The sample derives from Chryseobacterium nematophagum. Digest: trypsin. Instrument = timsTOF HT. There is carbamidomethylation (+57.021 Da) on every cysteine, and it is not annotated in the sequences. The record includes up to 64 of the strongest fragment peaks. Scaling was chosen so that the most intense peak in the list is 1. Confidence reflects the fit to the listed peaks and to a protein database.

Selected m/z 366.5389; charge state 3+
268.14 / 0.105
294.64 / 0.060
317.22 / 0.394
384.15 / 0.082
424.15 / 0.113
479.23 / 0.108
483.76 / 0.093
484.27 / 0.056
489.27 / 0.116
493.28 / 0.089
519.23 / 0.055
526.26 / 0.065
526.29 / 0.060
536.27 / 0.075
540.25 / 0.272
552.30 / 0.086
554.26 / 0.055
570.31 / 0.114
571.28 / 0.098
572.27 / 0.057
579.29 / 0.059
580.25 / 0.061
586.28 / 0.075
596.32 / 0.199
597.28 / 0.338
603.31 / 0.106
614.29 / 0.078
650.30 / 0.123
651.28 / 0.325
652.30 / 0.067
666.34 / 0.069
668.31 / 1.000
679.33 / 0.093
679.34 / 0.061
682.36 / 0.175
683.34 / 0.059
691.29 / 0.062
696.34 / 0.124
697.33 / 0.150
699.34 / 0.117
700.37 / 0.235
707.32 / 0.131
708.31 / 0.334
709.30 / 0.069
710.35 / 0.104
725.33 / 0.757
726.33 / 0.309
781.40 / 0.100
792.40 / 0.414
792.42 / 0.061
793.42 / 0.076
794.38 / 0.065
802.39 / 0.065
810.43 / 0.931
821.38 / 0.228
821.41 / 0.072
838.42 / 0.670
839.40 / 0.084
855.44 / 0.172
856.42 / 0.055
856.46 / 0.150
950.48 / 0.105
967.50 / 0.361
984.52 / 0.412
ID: IQRPNGDGLK, firm
Error: -3.7 ppm
Observed mass: 1096.595 Da
Order taken from the database: G6-D7, L9-K10
Peaks accounted for:
ion	m/z
y3	317.22
int. PNGD	384.15
y9-H2O++	483.76
y5	489.27
int. PNGDGL	554.26
y6-NH3	586.28
y6	603.31
y7-H2O	682.36
y7-NH3	683.34
y7	700.37
b7	781.40
a8	810.43
b8	838.42
y8	856.46
y9-NH3	967.50
y9	984.52